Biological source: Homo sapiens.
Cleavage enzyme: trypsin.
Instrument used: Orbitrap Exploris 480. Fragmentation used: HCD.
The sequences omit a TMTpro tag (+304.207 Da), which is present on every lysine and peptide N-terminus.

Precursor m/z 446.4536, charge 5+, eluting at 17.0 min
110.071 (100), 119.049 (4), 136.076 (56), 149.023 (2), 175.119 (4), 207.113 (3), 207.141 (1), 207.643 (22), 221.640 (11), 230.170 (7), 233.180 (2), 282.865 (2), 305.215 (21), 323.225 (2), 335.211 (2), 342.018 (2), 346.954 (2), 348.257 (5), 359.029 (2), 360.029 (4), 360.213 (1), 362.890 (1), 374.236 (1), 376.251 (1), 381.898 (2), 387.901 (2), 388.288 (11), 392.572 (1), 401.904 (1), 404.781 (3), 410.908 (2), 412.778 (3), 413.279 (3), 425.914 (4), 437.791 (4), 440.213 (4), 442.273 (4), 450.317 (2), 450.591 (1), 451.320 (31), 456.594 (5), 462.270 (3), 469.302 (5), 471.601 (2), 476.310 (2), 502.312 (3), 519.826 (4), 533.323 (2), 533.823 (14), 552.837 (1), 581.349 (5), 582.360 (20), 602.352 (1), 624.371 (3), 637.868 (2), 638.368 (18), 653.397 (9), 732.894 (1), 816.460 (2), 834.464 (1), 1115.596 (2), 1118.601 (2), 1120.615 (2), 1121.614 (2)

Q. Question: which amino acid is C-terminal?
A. Lysine [K].

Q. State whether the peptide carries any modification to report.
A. Negative.

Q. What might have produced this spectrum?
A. HKETGNHYAMK (very strong)

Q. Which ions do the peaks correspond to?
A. 110.071 immonium H | 136.076 immonium Y | 451.320 y1 | 305.215 intact tag | 582.360 y2 | 638.368 b6 2+ | 221.640 b1 2+ | 653.397 y3 | 581.349 b5 2+ | 442.273 b1 | 437.791 b2 2+ | 425.914 b6 3+ | 502.312 b3 2+ | 335.211 b3 3+ | 471.601 b7 3+ | 816.460 y4 | 387.901 b5 3+ | 552.837 b4 2+

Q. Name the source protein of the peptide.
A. cAMP-dependent protein kinase catalytic subunit alpha (PRKACA, P17612), residues 63 to 73.